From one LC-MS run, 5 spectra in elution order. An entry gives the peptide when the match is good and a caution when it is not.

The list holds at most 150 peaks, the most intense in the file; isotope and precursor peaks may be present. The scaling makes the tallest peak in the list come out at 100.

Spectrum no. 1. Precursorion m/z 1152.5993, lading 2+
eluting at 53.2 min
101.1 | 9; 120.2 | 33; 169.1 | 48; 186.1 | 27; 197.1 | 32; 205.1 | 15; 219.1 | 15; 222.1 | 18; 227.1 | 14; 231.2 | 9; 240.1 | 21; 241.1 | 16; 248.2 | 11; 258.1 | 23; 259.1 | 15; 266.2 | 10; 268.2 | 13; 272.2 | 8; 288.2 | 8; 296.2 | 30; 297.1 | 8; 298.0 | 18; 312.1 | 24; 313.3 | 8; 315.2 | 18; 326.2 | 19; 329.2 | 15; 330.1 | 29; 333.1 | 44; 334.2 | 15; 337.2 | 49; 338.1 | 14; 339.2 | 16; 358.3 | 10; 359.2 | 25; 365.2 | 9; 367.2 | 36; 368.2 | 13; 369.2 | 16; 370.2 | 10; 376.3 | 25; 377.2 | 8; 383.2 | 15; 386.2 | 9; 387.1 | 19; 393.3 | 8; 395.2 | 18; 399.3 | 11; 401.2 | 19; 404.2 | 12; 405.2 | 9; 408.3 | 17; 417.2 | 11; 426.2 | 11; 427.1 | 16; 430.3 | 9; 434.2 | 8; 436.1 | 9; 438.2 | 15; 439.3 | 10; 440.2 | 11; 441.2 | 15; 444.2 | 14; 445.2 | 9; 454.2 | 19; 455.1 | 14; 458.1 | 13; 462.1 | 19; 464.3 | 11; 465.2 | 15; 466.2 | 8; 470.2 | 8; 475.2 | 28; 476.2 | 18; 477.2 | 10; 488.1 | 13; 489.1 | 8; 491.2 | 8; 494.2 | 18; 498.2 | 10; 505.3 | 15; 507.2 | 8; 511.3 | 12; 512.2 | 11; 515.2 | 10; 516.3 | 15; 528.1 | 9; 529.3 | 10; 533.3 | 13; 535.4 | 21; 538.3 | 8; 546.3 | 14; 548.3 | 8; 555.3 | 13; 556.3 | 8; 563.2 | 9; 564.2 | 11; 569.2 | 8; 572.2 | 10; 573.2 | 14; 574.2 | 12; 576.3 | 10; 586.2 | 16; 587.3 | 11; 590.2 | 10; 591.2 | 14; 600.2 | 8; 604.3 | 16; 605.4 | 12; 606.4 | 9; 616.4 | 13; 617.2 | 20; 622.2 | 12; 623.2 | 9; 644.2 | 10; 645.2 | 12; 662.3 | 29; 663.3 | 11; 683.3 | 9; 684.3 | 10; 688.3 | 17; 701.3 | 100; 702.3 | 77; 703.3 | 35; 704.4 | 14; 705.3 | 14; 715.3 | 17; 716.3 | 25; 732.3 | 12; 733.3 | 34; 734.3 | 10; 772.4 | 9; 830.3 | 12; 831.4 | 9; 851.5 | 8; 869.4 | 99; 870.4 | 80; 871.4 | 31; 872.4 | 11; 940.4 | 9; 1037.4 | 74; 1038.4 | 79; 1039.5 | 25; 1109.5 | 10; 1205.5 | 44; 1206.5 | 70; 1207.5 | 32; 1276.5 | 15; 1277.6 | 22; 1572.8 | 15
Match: FGQQ(deam)EAAPVVAPAPAPAPEVQTK (more likely than not) or FGQ(deam)QEAAPVVAPAPAPAPEVQTK (less likely)
Peaks accounted for under the best match: 205.1: b2, 248.2: y2, 333.1: b3, 359.2: y3-17, 376.3: y3, 377.2: y3+i, 444.2: b4-18, 462.1: b4, 475.2: y4, 563.2: a5, 573.2: b5-18, 586.2: y5-18, 591.2: b5, 604.3: y5, 644.2: b6-18, 645.2: b6-17, 662.3: b6, 663.3: b6+i, 683.3: y6-18, 684.3: y6-17, 701.3: y6, 705.3: a7, 715.3: b7-18, 716.3: b7-17, 733.3: b7, 734.3: b7+i, 772.4: y7, 830.3: b8, 851.5: y8-18, 869.4: y8, 940.4: y9, 1037.4: y10, 1205.5: y12

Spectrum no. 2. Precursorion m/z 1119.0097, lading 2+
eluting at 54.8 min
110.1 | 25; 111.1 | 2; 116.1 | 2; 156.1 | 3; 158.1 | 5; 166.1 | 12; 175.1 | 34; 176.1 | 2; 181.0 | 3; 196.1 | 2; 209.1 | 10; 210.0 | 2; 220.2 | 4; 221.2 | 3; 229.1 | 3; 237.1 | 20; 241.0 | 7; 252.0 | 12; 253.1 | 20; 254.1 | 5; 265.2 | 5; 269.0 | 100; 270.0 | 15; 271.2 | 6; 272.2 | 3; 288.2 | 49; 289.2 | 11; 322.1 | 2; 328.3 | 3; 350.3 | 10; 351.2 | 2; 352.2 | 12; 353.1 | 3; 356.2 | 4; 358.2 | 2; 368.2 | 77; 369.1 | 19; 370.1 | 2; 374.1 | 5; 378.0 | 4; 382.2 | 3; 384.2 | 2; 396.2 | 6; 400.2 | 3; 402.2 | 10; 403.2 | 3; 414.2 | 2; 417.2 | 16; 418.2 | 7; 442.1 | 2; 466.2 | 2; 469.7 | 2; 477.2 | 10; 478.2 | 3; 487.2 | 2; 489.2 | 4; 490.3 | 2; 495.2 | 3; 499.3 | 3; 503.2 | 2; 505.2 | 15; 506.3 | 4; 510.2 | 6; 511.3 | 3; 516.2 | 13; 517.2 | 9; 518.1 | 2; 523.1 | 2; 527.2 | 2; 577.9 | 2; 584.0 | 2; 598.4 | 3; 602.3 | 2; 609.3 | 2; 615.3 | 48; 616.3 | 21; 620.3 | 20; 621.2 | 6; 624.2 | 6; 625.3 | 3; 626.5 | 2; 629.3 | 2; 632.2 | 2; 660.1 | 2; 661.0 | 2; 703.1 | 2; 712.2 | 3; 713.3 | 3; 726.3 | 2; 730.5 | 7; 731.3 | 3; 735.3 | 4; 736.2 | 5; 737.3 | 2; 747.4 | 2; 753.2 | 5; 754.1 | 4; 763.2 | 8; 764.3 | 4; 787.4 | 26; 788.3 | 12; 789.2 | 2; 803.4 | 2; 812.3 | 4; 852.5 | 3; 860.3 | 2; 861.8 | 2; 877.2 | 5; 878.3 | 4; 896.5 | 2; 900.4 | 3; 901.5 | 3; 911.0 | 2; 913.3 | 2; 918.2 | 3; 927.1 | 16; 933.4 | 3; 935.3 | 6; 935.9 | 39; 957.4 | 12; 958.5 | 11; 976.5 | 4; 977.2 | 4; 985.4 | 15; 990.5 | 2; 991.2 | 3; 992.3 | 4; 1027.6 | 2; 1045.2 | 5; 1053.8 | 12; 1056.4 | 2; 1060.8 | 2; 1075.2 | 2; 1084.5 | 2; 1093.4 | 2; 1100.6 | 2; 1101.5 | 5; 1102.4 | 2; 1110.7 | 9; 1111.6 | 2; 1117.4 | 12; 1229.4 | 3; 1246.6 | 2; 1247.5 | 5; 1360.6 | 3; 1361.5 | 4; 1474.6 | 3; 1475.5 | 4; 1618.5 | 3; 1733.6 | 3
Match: MHVHDE(me)NNEC(cam)GIGDVVEIR (highly likely)
Error: +2.1 ppm
Peaks accounted for: 110.1: imm H, 175.1: y1, 241.0: a2, 252.0: b2-17, 269.0: b2, 288.2: y2, 350.3: b3-18, 351.2: b3-18+i, 368.2: b3, 369.1: b3+i, 400.2: y3-17, 417.2: y3, 477.2: a4, 487.2: b4-18, 499.3: y4-17, 505.2: b4, 506.3: b4+i, 516.2: y4, 598.4: y5-17, 602.3: b5-18, 615.3: y5, 616.3: y5+i, 620.3: b5, 621.2: b5+i, 713.3: y6-17, 730.5: y6, 731.3: y6+i, 735.3: a6, 763.2: b6, 764.3: b6+i, 787.4: y7, 788.3: y7+i, 860.3: b7-17, 877.2: b7, 900.4: y8, 935.9: y16(2+), 957.4: y9, 985.4: y17(2+), 1053.8: y18(2+), 1110.7: prec-17(2+), 1229.4: y11-17, 1246.6: y11, 1360.6: y12, 1474.6: y13

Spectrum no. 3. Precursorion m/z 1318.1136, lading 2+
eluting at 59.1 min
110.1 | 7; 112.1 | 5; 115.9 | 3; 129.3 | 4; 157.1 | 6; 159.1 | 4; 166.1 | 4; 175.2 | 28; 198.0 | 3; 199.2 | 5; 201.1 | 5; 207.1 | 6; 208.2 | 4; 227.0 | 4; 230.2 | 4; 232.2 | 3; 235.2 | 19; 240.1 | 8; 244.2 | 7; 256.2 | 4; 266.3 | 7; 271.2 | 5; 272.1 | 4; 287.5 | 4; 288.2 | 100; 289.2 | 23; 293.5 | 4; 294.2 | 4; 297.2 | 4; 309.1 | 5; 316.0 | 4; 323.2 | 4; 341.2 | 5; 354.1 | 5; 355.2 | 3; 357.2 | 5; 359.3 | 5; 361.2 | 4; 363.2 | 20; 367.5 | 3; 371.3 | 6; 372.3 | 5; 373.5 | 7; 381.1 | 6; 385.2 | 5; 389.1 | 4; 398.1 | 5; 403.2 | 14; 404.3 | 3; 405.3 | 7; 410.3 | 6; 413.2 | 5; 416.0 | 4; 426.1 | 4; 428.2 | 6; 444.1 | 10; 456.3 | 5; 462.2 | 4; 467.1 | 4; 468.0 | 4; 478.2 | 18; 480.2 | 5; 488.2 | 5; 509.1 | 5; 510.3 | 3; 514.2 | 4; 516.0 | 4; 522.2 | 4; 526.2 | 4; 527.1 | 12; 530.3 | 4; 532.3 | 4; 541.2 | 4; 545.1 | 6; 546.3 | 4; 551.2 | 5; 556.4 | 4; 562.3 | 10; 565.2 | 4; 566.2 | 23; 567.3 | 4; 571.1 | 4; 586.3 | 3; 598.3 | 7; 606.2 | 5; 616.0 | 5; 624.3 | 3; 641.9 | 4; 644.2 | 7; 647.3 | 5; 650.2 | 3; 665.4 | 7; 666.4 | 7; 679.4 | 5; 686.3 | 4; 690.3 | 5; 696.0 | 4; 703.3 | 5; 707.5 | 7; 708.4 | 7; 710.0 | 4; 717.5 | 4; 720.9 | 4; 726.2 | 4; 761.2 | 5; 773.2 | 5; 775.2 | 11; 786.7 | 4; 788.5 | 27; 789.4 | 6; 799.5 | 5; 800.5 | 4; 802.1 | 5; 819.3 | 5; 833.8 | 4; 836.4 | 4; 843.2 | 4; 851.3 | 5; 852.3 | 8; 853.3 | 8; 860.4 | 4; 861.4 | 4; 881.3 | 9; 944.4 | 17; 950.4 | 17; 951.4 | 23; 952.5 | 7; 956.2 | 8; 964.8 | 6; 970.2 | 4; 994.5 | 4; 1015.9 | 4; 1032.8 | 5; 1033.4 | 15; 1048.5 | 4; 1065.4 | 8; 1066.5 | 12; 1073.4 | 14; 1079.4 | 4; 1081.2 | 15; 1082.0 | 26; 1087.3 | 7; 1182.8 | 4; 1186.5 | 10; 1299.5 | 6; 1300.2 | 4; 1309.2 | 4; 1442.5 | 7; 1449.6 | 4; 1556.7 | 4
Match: GTVTN(deam)PHQDKNC(cam)TDDVWVYDLR as its M+1 isotope (about even) or GTVTNPHQDKNC(cam)TDDVWVYDLR as its M+2 isotope (less likely) or GTVTNPHQ(deam)DKNC(cam)TDDVWVYDLR as its M+1 isotope (less likely)
Peaks accounted for under the best match: 110.1: imm H, 175.2: y1, 230.2: a3, 240.1: b3-18, 288.2: y2, 341.2: b4-18, 385.2: y3-18, 403.2: y3, 404.3: y3+i, 566.2: y4, 567.3: y4+i, 665.4: y5, 690.3: b7-18, 819.3: b8-17, 836.4: b8, 950.4: y7, 951.4: b9, 952.5: b9+i, 1048.5: y8-17, 1065.4: y8, 1079.4: b10, 1081.2: y17(2+)

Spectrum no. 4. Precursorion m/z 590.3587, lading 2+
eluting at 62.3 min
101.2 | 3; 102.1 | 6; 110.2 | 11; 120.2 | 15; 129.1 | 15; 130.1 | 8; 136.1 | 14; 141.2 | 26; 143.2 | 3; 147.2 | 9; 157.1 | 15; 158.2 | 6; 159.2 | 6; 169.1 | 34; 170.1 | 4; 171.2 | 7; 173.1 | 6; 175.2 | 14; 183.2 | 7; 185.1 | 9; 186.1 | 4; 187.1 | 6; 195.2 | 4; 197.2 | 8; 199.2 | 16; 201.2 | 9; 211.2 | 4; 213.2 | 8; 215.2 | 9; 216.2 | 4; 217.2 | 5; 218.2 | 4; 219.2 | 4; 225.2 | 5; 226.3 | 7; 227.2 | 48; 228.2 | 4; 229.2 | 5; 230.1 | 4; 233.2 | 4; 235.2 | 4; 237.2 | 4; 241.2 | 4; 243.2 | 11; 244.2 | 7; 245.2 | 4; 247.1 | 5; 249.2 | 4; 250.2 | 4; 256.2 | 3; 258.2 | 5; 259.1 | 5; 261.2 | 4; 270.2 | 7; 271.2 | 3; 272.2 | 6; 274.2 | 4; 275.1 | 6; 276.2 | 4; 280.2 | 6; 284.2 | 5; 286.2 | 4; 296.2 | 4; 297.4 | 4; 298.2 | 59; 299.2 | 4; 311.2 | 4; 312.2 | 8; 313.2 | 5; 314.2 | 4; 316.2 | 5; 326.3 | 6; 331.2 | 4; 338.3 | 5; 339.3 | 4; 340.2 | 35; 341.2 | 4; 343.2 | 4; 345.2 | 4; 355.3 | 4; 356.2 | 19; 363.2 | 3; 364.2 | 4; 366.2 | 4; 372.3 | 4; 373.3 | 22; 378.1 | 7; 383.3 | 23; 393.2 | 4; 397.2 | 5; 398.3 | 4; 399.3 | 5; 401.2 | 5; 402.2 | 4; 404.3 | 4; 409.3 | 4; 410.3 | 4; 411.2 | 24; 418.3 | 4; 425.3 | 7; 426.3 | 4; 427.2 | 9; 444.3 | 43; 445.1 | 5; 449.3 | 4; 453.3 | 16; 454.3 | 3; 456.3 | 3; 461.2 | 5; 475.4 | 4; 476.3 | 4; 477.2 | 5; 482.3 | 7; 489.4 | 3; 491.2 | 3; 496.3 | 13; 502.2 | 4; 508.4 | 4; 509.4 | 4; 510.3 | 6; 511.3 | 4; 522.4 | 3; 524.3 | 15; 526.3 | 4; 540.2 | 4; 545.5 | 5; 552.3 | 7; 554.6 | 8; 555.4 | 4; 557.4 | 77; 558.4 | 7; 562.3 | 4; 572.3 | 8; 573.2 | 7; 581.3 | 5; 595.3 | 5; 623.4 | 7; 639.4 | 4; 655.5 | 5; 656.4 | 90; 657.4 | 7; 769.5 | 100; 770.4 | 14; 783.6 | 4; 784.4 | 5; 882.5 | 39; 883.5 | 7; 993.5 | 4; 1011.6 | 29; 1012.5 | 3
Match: APQ(deam)ILVLAPTR (almost certain)
Error: +0.5 ppm
Peaks accounted for: 141.2: a2, 157.1: y1-18, 169.1: b2, 175.2: y1, 258.2: y2-18, 259.1: y2-17, 280.2: b3-18, 298.2: b3, 356.2: y3-17, 373.3: y3, 383.3: a4, 393.2: b4-18, 411.2: b4, 427.2: y4-17, 444.3: y4, 445.1: y4+i, 496.3: a5, 524.3: b5, 557.4: y5, 558.4: y5+i, 623.4: b6, 639.4: y6-17, 656.4: y6, 657.4: y6+i, 769.5: y7, 770.4: y7+i, 882.5: y8, 883.5: y8+i, 1011.6: y9, 1012.5: y9+i

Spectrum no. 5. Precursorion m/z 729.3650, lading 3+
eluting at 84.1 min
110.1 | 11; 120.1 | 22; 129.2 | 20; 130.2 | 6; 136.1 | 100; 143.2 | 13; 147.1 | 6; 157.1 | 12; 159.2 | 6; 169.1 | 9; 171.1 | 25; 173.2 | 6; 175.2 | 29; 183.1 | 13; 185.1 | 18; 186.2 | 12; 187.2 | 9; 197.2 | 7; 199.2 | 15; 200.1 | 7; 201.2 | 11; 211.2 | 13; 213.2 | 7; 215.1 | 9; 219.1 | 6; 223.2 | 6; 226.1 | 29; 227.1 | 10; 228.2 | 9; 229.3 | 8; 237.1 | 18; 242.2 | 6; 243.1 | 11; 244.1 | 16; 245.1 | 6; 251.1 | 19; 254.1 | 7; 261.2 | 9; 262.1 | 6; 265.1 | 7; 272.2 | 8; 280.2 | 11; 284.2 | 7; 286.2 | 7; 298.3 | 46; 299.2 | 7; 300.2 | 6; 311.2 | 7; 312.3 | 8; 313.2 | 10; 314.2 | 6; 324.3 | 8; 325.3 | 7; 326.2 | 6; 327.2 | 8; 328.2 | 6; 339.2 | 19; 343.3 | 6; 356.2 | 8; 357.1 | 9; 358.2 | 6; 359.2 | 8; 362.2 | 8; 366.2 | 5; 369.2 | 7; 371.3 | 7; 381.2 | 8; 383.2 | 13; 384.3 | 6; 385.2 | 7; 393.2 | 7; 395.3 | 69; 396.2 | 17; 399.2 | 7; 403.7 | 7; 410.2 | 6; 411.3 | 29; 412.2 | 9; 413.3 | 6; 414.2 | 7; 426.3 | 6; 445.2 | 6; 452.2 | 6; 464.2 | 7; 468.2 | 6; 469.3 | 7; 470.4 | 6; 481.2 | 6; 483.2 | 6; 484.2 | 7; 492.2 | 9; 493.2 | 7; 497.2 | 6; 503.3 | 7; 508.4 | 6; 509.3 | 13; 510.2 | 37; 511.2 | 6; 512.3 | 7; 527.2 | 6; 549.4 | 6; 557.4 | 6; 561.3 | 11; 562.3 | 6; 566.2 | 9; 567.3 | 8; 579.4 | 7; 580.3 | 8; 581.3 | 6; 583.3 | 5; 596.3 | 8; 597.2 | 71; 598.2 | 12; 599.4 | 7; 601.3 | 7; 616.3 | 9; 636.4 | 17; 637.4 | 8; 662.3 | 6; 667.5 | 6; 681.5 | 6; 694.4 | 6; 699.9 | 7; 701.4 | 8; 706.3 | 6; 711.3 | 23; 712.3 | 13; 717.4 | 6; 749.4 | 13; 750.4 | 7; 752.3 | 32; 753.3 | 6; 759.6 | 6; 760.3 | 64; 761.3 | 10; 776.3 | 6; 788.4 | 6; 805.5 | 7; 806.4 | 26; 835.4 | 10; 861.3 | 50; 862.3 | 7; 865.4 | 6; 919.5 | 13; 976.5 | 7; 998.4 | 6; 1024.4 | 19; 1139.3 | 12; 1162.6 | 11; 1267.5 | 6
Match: SPLLPQLGLGADYTYSN(deam)GYR (highly likely)
Error: +1.8 ppm
Peaks accounted for: 136.1: imm Y, 157.1: a2 or y1-18, 175.2: y1, 185.1: b2, 280.2: b3-18, 298.3: b3, 383.2: a4, 393.2: b4-18, 395.3: y3, 396.2: y3+i, 411.3: b4, 412.2: b4+i, 492.2: y4-18, 508.4: b5, 510.2: y4, 511.2: y4+i, 580.3: y5-17, 597.2: y5, 598.2: y5+i, 636.4: b6, 637.4: b6+i, 749.4: b7, 750.4: b7+i, 760.3: y6, 761.3: y6+i, 806.4: b8, 861.3: y7, 862.3: y7+i, 919.5: b9, 976.5: b10, 1024.4: y8, 1139.3: y9, 1162.6: b12, 1267.5: y11

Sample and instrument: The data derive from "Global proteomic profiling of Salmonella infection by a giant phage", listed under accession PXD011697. The sample derives from Salmonella phage SPN3US. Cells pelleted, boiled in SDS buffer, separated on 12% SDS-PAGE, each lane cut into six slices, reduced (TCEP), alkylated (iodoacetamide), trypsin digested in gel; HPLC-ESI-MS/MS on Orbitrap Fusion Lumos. The sample: material: cells; medium: M9CA medium with glucose. Protease: trypsin. The spectra were recorded on Orbitrap Fusion Lumos. Fragment masses are of low resolution, good to about 0.5 m/z.